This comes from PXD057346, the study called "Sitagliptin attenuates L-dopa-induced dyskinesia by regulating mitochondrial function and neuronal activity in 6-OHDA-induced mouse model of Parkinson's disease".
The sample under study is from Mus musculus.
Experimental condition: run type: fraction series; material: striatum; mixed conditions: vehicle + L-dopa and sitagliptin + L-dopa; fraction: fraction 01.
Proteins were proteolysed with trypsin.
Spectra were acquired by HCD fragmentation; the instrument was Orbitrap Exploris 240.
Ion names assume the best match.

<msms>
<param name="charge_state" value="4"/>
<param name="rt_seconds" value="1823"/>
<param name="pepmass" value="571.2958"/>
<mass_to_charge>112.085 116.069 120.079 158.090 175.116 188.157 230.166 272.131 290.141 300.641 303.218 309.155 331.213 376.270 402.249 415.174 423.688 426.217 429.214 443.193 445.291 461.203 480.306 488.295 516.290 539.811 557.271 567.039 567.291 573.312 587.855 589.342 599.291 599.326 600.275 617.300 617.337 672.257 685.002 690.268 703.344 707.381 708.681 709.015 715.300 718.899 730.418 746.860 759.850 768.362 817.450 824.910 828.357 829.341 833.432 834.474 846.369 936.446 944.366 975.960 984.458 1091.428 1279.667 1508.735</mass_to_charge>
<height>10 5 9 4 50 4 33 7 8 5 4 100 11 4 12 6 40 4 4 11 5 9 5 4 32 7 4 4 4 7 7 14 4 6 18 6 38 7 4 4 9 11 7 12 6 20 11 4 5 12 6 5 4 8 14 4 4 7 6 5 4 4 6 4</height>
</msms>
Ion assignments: 112.085 = Imm-R-NH3, 120.079 = Imm-F, 158.090 = y(1)-NH3, 175.116 = y(1), 230.166 = intact tag, 272.131 = y(2)-H2O, 290.141 = y(2), 300.641 = y(5)-NH3²⁺, 303.218 = a(1), 309.155 = y(5)²⁺, 331.213 = b(1), 402.249 = b(2), 415.174 = y(7)-NH3²⁺, 423.688 = y(7)²⁺, 429.214 = y(3)-NH3, 443.193 = N[+0.9840]GNR internal, 445.291 = SK[+229.1629] internal, 488.295 = a(3), 516.290 = b(3), 567.039 = precursor-NH3⁴⁺, 567.291 = precursor-NH3⁴⁺ iso1, 587.855 = b(7)²⁺, 589.342 = a(4), 599.291 = y(5)-H2O, 599.326 = b(4)-H2O, 600.275 = y(5)-NH3, 617.300 = y(5), 617.337 = b(4), 707.381 = SK[+229.1629]FD internal, 715.300 = y(6)-NH3, 718.899 = b(9)²⁺, 730.418 = b(5), 768.362 = y(11)-NH3²⁺, 817.450 = b(6), 824.910 = y(12)-NH3²⁺, 828.357 = y(7)-H2O, 829.341 = y(7)-NH3, 833.432 = b(11)²⁺, 846.369 = y(7), 944.366 = y(8)-NH3, 1091.428 = y(9)-NH3
Peptide call: [+229.1629]-TANTISK[+229.1629]FDNN[+0.9840]GNRDR
Certainty: 99%
PTMs: a TMT 6/10/11-plex tag on the N-terminus, a TMT 6/10/11-plex tag on K7 and deamidation on N11 | Elemental formula: C89[13C]8H158N28[15N]2O33 | Mass error: -12.1 ppm | Explained intensity: 81% | Backbone bonds with an ion: 11 of 15 | Protein match: Protein kinase C beta type (Prkcb, P68404) | Precursor neutral mass: 2281.154 Da | Order not shown by the fragments: F8-D9, N10-N11, G12-R14